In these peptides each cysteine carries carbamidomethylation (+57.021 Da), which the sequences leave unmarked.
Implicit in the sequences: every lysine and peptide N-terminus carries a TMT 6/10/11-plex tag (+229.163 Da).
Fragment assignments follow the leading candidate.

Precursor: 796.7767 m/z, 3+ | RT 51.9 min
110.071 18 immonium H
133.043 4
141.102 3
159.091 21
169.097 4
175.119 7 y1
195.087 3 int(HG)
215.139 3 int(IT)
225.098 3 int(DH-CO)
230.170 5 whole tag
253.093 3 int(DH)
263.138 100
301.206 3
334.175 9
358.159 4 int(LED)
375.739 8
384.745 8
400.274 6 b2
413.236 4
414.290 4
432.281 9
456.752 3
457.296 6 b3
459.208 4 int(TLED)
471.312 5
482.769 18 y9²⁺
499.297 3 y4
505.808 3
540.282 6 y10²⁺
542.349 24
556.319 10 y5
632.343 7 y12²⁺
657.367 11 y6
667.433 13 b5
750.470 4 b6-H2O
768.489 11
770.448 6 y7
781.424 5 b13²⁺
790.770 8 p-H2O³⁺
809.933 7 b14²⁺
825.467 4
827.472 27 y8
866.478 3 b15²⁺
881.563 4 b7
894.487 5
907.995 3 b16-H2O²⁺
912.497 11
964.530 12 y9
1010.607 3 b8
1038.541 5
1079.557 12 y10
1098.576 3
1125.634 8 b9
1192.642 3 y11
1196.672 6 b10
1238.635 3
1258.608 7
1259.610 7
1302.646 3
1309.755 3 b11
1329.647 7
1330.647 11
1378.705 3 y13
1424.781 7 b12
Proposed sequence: GIGPITLEDAIDHGLTGPNLR
Match confidence: 99%
Modifications: only the fixed ones; Chemical formula: C102[13C]4H175N28[15N]O33; Monoisotopic mass: 2387.3012 Da

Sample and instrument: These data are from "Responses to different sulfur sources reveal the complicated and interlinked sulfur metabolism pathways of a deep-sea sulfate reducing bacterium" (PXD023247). This one is from Oceanidesulfovibrio marinus. The sample: run type: fraction series; strain: CS1; material: cells. Proteins were digested with trypsin. Setup: Q Exactive Plus, HCD.